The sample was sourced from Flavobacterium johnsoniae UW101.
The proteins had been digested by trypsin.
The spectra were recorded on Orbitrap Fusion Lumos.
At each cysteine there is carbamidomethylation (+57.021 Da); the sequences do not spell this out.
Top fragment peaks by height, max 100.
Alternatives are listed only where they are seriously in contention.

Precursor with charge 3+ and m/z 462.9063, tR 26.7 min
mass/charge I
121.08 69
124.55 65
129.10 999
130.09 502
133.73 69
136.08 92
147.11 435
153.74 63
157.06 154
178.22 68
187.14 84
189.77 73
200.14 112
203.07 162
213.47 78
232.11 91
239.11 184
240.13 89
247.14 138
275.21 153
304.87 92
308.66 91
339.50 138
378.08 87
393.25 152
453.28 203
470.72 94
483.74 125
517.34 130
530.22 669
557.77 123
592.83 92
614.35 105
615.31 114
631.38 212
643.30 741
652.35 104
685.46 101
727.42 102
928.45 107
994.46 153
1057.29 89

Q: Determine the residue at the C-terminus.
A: K (lysine).

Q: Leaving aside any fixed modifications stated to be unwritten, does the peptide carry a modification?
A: No, none.

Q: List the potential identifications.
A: SDKKFECVFVK
Confidence in the match: very strong

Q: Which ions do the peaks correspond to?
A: 129.10 = y1-H2O | 130.09 = y1-NH3 | 147.11 = y1 | 203.07 = b2 | 994.46 = b8 | 393.25 = y3 | 928.45 = y7 | 652.35 = y5 | 592.83 = y9++
Likely interfering peptide: DREELINLEKK (3+), giving 275.21 = y2 | 517.34 = y4 | 530.22 = b4 | 631.38 = y5 | 643.30 = b5